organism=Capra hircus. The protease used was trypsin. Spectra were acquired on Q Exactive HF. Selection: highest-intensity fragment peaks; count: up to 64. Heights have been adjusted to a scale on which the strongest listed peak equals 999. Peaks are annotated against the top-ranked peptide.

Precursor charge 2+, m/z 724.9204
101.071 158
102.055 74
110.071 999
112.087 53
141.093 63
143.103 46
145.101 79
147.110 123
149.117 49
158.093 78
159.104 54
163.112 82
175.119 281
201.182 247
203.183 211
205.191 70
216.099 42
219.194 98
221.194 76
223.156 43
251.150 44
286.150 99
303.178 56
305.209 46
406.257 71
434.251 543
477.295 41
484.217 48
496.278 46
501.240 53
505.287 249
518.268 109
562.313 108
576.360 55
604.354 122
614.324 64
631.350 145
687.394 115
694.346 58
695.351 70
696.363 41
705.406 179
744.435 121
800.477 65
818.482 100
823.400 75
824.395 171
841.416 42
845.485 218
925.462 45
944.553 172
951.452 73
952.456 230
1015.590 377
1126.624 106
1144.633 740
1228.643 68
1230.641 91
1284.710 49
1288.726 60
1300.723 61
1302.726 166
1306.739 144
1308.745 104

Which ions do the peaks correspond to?
175.119,y1
303.178,y2
518.268,y4
631.350,y5
744.435,y6
845.485,y7
944.553,y8
1015.590,y9
434.251,b1
505.287,b2
604.354,b3
705.406,b4
818.482,b5
158.093,y1-17
286.150,y2-17
501.240,y4-17
614.324,y5-17
687.394,b4-18
800.477,b5-18
406.257,a1
477.295,a2
576.360,a3
101.071,Imm-Q
102.055,Imm-E
112.087,Imm-R-17
305.209,cleaved tag

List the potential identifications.
[iTRAQ8plex]-EAVTILSQQR [secure]